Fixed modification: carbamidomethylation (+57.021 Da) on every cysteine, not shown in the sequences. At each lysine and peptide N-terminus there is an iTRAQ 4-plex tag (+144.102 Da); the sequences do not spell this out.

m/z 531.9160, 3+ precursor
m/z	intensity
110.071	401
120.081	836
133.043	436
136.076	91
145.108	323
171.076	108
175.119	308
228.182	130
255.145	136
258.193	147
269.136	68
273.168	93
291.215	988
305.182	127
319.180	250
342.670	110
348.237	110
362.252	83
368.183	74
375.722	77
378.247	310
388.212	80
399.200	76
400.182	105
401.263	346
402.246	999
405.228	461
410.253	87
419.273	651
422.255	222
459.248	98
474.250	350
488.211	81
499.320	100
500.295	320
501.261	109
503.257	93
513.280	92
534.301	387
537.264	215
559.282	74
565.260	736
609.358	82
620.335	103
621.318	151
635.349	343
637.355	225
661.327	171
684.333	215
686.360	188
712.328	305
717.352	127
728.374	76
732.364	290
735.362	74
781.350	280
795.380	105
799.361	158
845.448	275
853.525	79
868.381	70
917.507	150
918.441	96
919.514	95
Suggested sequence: LM(ox)CFSCTDQK
Probability: 99%
Runners-up: none close
Formula: C60[13C]6H108N16[15N]2O21S3 | Theoretical neutral mass: 1592.7241 Da | Share of listed intensity explained: 56% | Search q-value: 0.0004 | Source protein: Lymphocyte antigen 6E (Ly6e, Q64253) | Location: 27-36 | Taxon: Mus musculus | Observed mass: 1592.726 Da | Peptide ends: one end was not made by the enzyme
Identified fragments: [(402.246, "y2-NH3"), (291.215, "y1"), (120.081, "immonium F"), (565.260, "b3"), (419.273, "y2"), (405.228, "b2"), (133.043, "immonium C(cam)"), (534.301, "y3"), (401.263, "y2-H2O"), (635.349, "y4"), (145.108, "tag ion"), (712.328, "b4"), (781.350, "b5-H2O"), (537.264, "a3"), (684.333, "a4"), (799.361, "b5"), (258.193, "b1"), (501.261, "b3-CH4SO"), (795.380, "y5"), (735.362, "b5-CH4SO")]

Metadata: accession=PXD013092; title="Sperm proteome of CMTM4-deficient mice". Sampled organism(s): Mus musculus. Experimental condition: material: sperm; itraq mix: Cmtm4 knockout and wild type. Proteins were cut into peptides with trypsin. Note that the instrument was Q Exactive.